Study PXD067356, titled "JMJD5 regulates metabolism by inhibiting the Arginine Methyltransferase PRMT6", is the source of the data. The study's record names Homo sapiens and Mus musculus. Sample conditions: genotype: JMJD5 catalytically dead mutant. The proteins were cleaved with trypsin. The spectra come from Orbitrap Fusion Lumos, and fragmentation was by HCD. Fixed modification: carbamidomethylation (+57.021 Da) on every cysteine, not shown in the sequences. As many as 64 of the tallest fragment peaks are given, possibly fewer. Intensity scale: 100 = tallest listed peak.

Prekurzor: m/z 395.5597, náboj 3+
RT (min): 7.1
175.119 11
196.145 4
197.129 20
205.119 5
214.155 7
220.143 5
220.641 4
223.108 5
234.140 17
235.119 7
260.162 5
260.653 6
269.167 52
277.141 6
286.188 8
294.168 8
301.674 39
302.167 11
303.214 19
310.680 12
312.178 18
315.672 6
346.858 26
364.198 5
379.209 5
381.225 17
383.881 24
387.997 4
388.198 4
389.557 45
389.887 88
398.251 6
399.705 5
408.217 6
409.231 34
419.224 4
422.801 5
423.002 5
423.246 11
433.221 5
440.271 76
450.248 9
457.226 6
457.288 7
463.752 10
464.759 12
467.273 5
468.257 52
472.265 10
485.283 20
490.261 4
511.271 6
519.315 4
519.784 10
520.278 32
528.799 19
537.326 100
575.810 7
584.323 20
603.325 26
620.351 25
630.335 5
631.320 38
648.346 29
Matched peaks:
y2 +RK 303.214
y3 +H 440.271
y3++ 220.641
y4 +P 537.326
y4++ 269.167
y7++ +RSY 472.265
b3 +QIR 398.251
b4 +S 485.283
b5 +Y 648.346
b8++ +PHR 519.784
y2-NH3 286.188
y3-NH3 423.246
y4-H2O 519.315
y4-NH3++ 260.653
y7-NH3++ 463.752
b3-NH3 381.225
b4-H2O 467.273
b4-NH3 468.257
b4-H2O++ 234.140
b5-H2O 630.335
b5-NH3 631.320
b5-H2O++ 315.672
b6-H2O++ 364.198
b7-NH3++ 433.221
b8-NH3++ 511.271
a2 214.155
a4 457.288
a5 620.351
parent-H2O+++ 389.557
parent-NH3+++ 389.887
int. PH 235.119
int. HR 294.168
Peptide matches: {"QIRSYPHRK": "99%"}
Modified residues: none; Calculated monoisotopic mass: 1183.6574 Da; Error: -0.1 ppm; Explained intensity: 64%; Bond coverage: 7 of 8; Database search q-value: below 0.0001; From protein: Guanine nucleotide exchange protein SMCR8 (SMCR8, Q8TEV9); Position in protein: 252-260; Precursor neutral mass: 1183.657 Da; Residues the ladder does not order: Q1-I2